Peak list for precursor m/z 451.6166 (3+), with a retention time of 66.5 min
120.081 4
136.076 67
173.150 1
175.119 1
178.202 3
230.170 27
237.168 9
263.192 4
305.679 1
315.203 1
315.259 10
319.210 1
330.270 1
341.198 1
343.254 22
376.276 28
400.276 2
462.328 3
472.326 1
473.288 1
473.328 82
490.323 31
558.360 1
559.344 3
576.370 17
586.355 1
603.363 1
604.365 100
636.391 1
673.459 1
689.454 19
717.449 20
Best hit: (+229.16)-IFNLYPK(+229.16) [98%]
Theoretical neutral mass: 1351.8270 Da
Protein: Dihydropyrimidinase (Dpys, Q9EQF5)
Position in protein: 385-391
Taxon: Mus musculus
Precursor neutral mass: 1351.828 Da
Marked peaks:
120.081  imm. F
136.076  imm. Y
230.170  tag ion
237.168  y2^2
315.259  a1
343.254  b1
376.276  y1
462.328  a2
473.328  y2
490.323  b2
576.370  a3
586.355  b3-18
604.365  b3
636.391  y3
689.454  a4
717.449  b4

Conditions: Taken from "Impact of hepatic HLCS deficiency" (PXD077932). The analysed material came from Mus musculus. Sample conditions: run type: fraction series; material: liver; genotype: Hlcs floxed; time: 24 h fasted; tmt mix: eGFP-injected control and iCre-injected Hlcs liver knockout; fraction: 24. Digested with trypsin. Peptides were fragmented with HCD and the spectra were recorded on Orbitrap Fusion Lumos.